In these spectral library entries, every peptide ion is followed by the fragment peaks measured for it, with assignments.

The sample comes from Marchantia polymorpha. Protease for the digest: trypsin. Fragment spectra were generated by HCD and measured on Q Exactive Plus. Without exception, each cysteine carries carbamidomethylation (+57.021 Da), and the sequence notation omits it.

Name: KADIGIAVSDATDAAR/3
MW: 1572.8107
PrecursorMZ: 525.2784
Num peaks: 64
102.055 9
120.081 24
129.102 25
130.086 7
136.075 12
143.118 15 int. IG-CO
147.112 9
157.060 8
169.133 7
171.113 10 int. IG
173.091 6 int. AT
173.128 7
175.070 7 int. SD-CO
175.119 31 y1
185.164 6
187.070 6 int. AD
187.107 6 int. VS
187.143 6
201.123 6
203.066 20 int. SD
215.138 6
246.155 10 y2
267.137 6 y5 2+
274.102 10 int. SDA
277.153 8
284.123 6
315.164 8 b3
317.192 45 y3
335.198 8 b7 2+
394.682 9 y8-H2O 2+
408.224 7
428.248 9 b4
432.220 43 y4
433.212 10
470.261 12
472.250 8
485.271 22 b5
532.269 6
533.267 69 y5
556.304 9
565.294 7
570.355 8 a6
586.293 11 y6-H2O
598.355 52 b6
604.303 62 y6
633.320 11
641.397 13 a7
651.375 6 b7-H2O
663.272 33
669.392 100 b7
674.281 12
700.360 9 b15 2+
701.319 8 y7-H2O
719.330 44 y7
726.325 7
727.326 10
768.463 24 b8
776.349 7
788.349 21 y8-H2O
797.362 6
806.362 95 y8
829.400 11
905.423 9 y9
970.517 10 b10
P(correct): 99%